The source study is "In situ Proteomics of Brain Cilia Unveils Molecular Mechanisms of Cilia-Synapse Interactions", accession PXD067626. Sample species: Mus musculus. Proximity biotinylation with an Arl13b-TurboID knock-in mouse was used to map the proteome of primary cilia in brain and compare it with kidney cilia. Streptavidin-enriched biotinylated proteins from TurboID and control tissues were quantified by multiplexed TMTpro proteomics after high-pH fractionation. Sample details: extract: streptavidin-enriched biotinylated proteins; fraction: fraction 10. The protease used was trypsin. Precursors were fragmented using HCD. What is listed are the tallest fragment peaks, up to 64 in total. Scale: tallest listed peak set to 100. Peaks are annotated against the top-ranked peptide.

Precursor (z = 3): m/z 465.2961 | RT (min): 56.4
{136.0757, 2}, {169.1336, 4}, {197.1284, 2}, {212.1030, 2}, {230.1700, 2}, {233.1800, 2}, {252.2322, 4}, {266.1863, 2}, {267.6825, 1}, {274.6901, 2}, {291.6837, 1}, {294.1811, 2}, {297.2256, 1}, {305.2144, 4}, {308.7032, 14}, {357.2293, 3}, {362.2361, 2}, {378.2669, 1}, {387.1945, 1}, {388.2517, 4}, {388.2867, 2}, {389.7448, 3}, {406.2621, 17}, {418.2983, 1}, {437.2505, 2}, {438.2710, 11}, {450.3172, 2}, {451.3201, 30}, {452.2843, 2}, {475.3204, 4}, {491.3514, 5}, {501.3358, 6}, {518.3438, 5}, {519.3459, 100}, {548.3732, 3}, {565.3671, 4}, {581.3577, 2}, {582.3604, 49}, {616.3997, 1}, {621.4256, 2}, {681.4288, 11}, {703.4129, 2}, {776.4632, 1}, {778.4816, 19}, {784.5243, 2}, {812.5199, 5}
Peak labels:
- 451.32: y1
- 582.36: y2
- 291.68: y2(2+)
- 681.43: y3
- 778.48: y4
- 389.74: y4(2+)
- 438.27: y5(2+)
- 406.26: b1
- 519.35: b2
- 616.40: b3
- 812.52: b5
- 501.34: b2-18
- 378.27: a1
- 491.35: a2
- 784.52: a5
- 169.13: int(PV-28)
- 197.13: int(PV)
- 294.18: int(PPV)
- 305.21: tag ion
Top hit: (+304.21)-TLPPVMK(+304.21)
Conf.: near certain, 99%
Modified residues: a TMTpro tag on the N-terminus and a TMTpro tag on K7 | Mass error: +0.3 ppm | Backbone bonds with an ion: 6 of 6 | From protein: Intersectin-1 (Itsn1, Q9Z0R4) | Organism: Mus musculus | Neutral mass: 1392.866 Da | Specificity: one end was not made by the enzyme | Order not shown by the fragments: none